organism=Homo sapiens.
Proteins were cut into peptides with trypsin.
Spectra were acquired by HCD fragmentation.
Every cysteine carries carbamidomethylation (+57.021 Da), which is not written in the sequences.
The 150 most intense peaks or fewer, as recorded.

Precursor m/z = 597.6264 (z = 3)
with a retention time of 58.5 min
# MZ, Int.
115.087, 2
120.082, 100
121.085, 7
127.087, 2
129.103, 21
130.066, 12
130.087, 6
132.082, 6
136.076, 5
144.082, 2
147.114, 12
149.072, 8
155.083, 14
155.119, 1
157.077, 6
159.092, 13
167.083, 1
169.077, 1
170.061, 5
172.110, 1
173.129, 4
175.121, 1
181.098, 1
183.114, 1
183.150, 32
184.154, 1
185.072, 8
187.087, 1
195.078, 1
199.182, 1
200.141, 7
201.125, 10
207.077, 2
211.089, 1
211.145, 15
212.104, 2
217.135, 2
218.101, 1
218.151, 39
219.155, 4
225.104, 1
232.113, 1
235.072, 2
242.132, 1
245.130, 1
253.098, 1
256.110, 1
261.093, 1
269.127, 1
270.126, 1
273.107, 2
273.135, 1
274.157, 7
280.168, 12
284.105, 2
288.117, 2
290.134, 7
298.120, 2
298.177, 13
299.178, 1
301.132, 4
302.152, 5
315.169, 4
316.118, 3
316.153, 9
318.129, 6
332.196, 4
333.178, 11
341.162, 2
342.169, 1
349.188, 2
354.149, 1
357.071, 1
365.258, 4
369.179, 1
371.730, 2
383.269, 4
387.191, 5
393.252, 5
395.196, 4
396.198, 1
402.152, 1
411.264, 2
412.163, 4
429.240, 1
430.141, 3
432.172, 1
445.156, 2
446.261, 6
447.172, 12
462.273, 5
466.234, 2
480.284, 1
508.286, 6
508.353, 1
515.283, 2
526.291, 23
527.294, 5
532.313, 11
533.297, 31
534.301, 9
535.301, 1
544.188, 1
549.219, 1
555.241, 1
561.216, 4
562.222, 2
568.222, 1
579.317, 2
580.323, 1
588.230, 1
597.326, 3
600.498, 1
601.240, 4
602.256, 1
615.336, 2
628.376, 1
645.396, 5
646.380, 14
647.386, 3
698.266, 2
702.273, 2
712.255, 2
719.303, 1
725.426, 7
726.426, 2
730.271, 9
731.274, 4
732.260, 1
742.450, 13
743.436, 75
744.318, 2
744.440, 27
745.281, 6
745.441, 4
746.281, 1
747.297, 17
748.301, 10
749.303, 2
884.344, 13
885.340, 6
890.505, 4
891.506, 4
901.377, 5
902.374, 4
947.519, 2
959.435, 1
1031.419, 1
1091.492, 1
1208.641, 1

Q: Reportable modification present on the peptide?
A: No.

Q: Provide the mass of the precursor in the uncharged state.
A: Taking the proton mass 1.00728 off the m/z and then multiplying by 3 gives 1789.857 Da.

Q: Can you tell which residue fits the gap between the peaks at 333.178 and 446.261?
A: The step is 113.083; leucine or isoleucine (L/I) has residue mass 113.084 and matches it.

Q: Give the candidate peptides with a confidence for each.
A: WMEWNPGFPLSIDAK
Confidence: confident, 99%

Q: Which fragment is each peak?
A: 120.082 = imm(F) | 121.085 = imm(F) isotope | 127.087 = int(PG-CO) | 129.103 = y1-H2O | 130.087 = y1-NH3 | 147.114 = y1 | 155.083 = int(PG) | 159.092 = imm(W) | 183.150 = int(PL-CO) | 184.154 = int(PL-CO) isotope | 200.141 = y2-H2O | 201.125 = y2-NH3 | 211.145 = int(PL) | 212.104 = int(NP) | 217.135 = int(FP-CO) | 218.151 = y2 | 219.155 = y2 isotope | 245.130 = int(FP) | 261.093 = int(ME) | 269.127 = int(NPG) | 273.135 = int(WN-CO) | 280.168 = int(PLS-H2O) | 290.134 = a2 | 298.177 = int(PLS) | 299.178 = int(PLS) isotope | 301.132 = int(WN) | 302.152 = int(PGF) | 315.169 = y3-H2O | 316.153 = y3-NH3 | 318.129 = b2 | 333.178 = y3 | 387.191 = int(SIDA) | 411.264 = int(PLSI) | 429.240 = y4-NH3 | 446.261 = y4 | 447.172 = b3 | 515.283 = y5-H2O | 526.291 = int(PLSID) | 527.294 = int(PLSID) isotope | 533.297 = y5 | 534.301 = y5 isotope | 535.301 = y5 2nd isotope | 561.216 = int(MEWN) | 562.222 = int(MEWN) isotope | 597.326 = int(PLSIDA) | 628.376 = y6-H2O | 646.380 = y6 | 647.386 = y6 isotope | 719.303 = a5 | 725.426 = y7-H2O | 726.426 = y7-H2O isotope | 730.271 = b5-NH3 | 731.274 = b5-NH3 isotope | 743.436 = y7 | 744.440 = y7 isotope | 745.441 = y7 2nd isotope | 747.297 = b5 | 748.301 = b5 isotope | 749.303 = b5 2nd isotope | 884.344 = b7-NH3 | 885.340 = b7-NH3 isotope | 890.505 = y8 | 891.506 = y8 isotope | 901.377 = b7 | 902.374 = b7 isotope | 947.519 = y9 | 1031.419 = b8-NH3